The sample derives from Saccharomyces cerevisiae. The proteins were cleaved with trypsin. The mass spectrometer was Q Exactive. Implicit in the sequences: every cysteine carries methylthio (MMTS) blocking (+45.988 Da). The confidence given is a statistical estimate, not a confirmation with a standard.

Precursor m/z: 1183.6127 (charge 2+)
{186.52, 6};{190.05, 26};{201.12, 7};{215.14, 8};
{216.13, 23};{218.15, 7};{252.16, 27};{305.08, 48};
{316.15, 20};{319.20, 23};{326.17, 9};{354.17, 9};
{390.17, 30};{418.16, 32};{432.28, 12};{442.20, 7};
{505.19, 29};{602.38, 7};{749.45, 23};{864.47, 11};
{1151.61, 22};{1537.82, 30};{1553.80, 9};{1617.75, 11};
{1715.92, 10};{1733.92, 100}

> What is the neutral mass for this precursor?
That works out to 2365.211 Da: (m/z − 1.00728) × 2.

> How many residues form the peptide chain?
Number of residues: 22.

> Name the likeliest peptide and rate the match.
[+42.0106]-M[+15.9949]DISKPVGSEITSVDFGILTAK
Probability: 99%

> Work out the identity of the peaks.
  218.15 y2
  319.20 y3
  432.28 y4
  602.38 y6
  749.45 y7
  864.47 y8
  1151.61 y11
  1537.82 y15
  1733.92 y17
  190.05 b1
  305.08 b2
  418.16 b3
  505.19 b4
  1617.75 b15
  201.12 y2-17
  1715.92 y17-18
  354.17 b3-64
  390.17 a3
  215.14 internal IT
  216.13 internal SK
  316.15 internal DIS

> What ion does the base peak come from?
The peak at m/z 1733.92 is the ion y17, which here means the last 17 residues (PVGSEITSVDFGILTAK), charge 1+.

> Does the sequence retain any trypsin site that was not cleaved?
It has none.